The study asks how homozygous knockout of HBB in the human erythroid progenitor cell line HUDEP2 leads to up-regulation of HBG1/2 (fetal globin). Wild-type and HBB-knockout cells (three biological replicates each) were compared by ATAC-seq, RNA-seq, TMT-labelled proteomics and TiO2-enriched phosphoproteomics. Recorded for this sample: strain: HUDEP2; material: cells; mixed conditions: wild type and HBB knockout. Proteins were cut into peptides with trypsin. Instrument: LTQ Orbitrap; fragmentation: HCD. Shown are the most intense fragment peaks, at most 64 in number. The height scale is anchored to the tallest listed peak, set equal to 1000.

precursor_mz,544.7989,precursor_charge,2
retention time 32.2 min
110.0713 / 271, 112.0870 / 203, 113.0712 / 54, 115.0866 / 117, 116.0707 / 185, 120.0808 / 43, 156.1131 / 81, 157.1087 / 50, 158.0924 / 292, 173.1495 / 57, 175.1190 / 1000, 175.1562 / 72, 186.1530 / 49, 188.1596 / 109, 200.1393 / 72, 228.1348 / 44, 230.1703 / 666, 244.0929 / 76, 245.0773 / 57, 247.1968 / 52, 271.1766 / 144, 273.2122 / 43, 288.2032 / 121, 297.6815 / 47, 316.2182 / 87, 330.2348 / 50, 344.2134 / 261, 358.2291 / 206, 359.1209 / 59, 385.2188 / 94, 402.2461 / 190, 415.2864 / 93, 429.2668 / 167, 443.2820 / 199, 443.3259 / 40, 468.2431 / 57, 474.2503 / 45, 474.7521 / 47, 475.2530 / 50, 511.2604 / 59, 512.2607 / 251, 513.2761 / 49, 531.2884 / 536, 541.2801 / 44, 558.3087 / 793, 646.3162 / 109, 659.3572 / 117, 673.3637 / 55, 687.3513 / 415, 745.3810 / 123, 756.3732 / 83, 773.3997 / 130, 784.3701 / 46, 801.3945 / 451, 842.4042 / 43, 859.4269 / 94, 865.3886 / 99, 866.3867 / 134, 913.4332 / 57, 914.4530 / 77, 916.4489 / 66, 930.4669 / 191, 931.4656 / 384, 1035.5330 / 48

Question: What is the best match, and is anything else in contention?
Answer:
1. (tmt)-NVDENIR [99%]

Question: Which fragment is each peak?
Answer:
y1+	175.1190
b3+	558.3087
whole tag	230.1703
y4+	531.2884
b5+	801.3945
b4+	687.3513
y1-NH3+	158.0924
b1+	344.2134
imm R-NH3	112.0870
b2+	443.2820
y3+	402.2461
y2-NH3+	271.1766
a5+	773.3997
y6+	745.3810
y2+	288.2032
a4+	659.3572
y5+	646.3162
y3-NH3+	385.2188
a2+	415.2864
a1+	316.2182
EN internal	244.0929
NI-CO internal	200.1393
DEN internal	359.1209
DE internal	245.0773
y1-H2O+	157.1087
y4-H2O+	513.2761
b5-NH3+	784.3701
b3-NH3+	541.2801
NI internal	228.1348

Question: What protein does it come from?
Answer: Pinin (PNN, Q9H307), residues 21 to 27.